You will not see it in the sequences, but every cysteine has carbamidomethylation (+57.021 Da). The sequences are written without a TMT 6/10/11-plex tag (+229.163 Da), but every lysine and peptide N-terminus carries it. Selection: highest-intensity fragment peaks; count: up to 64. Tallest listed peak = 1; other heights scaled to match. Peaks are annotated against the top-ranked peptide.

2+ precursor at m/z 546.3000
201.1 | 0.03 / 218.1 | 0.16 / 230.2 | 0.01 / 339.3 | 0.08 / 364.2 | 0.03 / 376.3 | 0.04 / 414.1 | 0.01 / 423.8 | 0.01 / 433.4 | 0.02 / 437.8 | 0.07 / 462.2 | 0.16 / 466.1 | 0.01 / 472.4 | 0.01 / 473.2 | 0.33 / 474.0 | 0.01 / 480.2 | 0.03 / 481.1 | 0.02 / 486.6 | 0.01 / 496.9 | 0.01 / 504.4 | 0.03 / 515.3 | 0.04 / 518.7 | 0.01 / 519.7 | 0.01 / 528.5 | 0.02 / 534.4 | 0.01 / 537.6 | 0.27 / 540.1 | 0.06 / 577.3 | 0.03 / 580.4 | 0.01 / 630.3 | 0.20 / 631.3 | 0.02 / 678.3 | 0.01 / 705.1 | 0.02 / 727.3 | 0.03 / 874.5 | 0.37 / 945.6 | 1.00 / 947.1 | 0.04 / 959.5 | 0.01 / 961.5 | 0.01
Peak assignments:
b(7) 945.6
b(6) 874.5
precursor-H2O(2+) 537.6
b(4) 630.3
y(2) 218.1
y(4) 462.2
b(3) 515.3
y(2)-NH3 201.1
y(5) 577.3
b(5) 727.3
b(4) isotope 631.3
Candidate: ALTDPFAQ
Reliability: 99%
PTMs: only the fixed ones
Elemental formula: C47[13C]4H79N10[15N]O15
Calculated mass: 1090.5862 Da
Mass error: -0.7 ppm
Cleavages seen: 5 of 7
Protein: Uncharacterized protein (PAPYR_10929, A0ABQ8U7J3)
Location: 302-309
Neutral mass: 1090.585 Da
Residues whose order the peaks leave open: A1-T3

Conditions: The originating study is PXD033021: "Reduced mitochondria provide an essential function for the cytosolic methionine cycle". Origin (species): Paratrimastix pyriformis. The sample: material: cells; tmt channels: differential centrifugation subcellular fractions (LOPIT). The peptides come from proteins digested with trypsin. Data were collected with CID fragmentation on Orbitrap Fusion. The fragment scans are low resolution (about ±0.5 m/z).